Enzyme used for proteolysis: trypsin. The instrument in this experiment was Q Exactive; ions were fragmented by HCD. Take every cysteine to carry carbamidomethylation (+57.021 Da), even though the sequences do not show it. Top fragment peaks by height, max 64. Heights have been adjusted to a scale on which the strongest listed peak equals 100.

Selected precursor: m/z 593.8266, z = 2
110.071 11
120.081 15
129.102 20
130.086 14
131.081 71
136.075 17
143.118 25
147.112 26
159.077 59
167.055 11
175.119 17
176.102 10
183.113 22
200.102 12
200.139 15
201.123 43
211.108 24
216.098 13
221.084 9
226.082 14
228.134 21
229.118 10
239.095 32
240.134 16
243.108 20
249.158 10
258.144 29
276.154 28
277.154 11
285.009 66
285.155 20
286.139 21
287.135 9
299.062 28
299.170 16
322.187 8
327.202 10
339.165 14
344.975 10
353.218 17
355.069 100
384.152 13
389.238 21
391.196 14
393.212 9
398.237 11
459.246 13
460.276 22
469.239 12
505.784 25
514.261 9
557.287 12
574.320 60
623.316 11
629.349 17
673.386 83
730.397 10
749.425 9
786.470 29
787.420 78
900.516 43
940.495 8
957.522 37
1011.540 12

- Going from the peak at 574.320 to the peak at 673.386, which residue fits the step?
  The distance between the peaks is 99.066, which fits the residue mass of valine (V), 99.068.

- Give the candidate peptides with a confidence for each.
  1. SAQNLVNALEK	0.99

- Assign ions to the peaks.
  147.112: y1 | 276.154: y2 | 389.238: y3 | 460.276: y4 | 574.320: y5 | 673.386: y6 | 786.470: y7 | 900.516: y8 | 159.077: b2 | 287.135: b3 | 514.261: b5 | 129.102: y1-H2O | 130.086: y1-NH3 | 258.144: y2-H2O | 557.287: y5-NH3 | 1011.540: y9-NH3 | 505.784: y9-H2O²⁺ | 384.152: b4-NH3 | 131.081: a2 | 285.155: int VNA | 299.170: int NAL | 327.202: int NLV | 398.237: int LVNA

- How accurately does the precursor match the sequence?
  Computed m/z 593.8250, giving +2.8 ppm error.

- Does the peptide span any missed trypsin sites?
  No.

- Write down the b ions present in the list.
  b2, b3 and b5.

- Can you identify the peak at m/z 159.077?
  The signal at m/z 159.077 corresponds to b2, namely the first 2 residues (SA), charge 1+.